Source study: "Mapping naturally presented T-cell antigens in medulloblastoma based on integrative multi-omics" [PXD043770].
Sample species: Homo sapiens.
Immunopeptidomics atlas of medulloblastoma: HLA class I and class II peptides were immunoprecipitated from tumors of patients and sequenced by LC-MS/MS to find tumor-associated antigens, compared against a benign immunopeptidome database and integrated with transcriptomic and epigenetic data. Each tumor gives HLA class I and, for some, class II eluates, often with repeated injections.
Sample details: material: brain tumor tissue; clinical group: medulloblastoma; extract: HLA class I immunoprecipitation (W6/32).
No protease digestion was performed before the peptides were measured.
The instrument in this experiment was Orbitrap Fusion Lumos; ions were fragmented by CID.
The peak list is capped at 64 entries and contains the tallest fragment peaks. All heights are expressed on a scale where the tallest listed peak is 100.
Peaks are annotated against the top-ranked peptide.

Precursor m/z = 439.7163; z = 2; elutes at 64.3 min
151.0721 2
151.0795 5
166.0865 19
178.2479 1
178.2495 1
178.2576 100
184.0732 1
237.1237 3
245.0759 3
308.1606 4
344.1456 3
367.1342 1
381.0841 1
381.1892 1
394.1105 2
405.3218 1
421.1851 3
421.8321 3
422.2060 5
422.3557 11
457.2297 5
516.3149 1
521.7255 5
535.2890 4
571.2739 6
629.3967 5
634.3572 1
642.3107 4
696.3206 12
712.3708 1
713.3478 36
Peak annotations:
ion	m/z
y(1)	166.09
y(2)	237.12
y(3)	308.16
y(4)	422.21
y(5)	535.29
y(6)	634.36
b(2)	245.08
b(3)	344.15
b(4)	457.23
b(5)	571.27
b(6)	642.31
b(7)	713.35
b(7)-NH3	696.32
Call: DEVLNAAF
Certainty: secure
PTMs: none | Formula: C39H59N9O14 | Bond coverage: 6 of 7 | Protein: Lon protease homolog 2, peroxisomal (LONP2, Q86WA8) | Observed mass: 877.418 Da